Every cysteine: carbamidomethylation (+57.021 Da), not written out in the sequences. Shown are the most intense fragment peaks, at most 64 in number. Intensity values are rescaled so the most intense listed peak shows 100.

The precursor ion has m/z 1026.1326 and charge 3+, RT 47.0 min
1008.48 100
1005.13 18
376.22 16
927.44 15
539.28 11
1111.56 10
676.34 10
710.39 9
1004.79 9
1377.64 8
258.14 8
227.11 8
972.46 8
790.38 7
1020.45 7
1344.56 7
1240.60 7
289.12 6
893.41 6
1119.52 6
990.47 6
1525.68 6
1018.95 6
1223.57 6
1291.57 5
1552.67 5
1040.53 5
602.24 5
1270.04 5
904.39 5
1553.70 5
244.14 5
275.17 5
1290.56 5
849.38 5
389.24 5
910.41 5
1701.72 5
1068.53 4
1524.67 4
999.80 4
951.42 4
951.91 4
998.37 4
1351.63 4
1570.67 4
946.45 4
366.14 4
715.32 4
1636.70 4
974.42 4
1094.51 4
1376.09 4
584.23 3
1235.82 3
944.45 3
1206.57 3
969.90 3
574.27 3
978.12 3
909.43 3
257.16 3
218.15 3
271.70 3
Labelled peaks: 227.11 -> b2-NH3, 244.14 -> b2, 257.16 -> y2-H2O, 258.14 -> y2-NH3, 275.17 -> y2, 376.22 -> y3, 539.28 -> y4, 574.27 -> b4, 676.34 -> y5, 790.38 -> y6, 909.43 -> y7-H2O, 910.41 -> y7-NH3, 927.44 -> y7, 972.46 -> b8, 974.42 -> b16-H2O++, 1004.79 -> p-CH4SO+++, 1005.13 -> p-CH4SO+++ iso1, 1018.95 -> b17++, 1020.45 -> p-NH3+++, 1040.53 -> y8, 1094.51 -> y9-NH3, 1111.56 -> y9, 1119.52 -> b9, 1206.57 -> b10, 1223.57 -> y10-NH3, 1240.60 -> y10, 1377.64 -> y11, 1524.67 -> y12, 1525.68 -> y12 iso1, 1552.67 -> b13
Ranking:
#1 SRW(ox)QQGNVFSCSVM(ox)HEALHNHYTQK [leaning, 70%]
Observed mass: 3075.376 Da

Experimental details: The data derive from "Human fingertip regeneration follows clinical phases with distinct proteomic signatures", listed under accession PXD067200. Source organism: Homo sapiens. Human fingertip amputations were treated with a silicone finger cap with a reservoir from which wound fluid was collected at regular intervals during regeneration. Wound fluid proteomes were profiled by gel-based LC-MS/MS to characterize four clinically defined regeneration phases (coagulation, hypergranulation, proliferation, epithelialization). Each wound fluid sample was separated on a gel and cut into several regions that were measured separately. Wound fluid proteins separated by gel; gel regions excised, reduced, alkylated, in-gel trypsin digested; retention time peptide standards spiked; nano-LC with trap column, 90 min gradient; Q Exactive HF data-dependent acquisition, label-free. Sample details: material: wound fluid; clinical group: fingertip amputation wound; treatment: silicone finger cap. The digesting enzyme was trypsin. Measurements were performed with Q Exactive HF as the instrument.